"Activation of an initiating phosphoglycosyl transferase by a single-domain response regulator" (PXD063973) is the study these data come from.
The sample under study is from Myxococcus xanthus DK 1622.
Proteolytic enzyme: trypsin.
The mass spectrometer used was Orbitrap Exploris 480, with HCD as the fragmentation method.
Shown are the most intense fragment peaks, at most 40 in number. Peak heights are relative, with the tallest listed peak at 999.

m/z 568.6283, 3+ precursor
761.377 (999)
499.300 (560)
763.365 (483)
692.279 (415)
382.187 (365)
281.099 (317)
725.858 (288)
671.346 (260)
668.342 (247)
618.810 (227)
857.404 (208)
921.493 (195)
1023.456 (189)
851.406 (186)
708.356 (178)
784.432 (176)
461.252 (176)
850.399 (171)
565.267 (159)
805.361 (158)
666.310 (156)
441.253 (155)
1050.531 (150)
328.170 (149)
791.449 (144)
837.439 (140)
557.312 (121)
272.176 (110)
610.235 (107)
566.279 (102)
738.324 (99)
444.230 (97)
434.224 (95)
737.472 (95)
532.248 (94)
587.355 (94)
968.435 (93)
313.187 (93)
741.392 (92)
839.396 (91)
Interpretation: IAIQMPSLSPTMTEGK
P(correct): 99%
Mods: none
Formula: C73H126N18O24S2
Precursor mass error: -0.2 ppm
Intensity explained: 25%
Bond coverage: 7 of 15
Residues the ladder does not order: I1-M5, P6-S7, T13-K16
Peak assignments:
ion	m/z
y4	434.224
y5	565.267
y6	666.310
y7	763.365
y7++	382.187
y8	850.399
b5	557.312
b7	741.392
AIQ internal	313.187
AIQM internal	444.230
y8 isotope	851.406
Probably mixed in: ALADVWEHLGDPVQR, 3+, precursor 569.29. Ions: y4 499.300, y6 671.346, y7 784.432, y8 921.493, y9 1050.531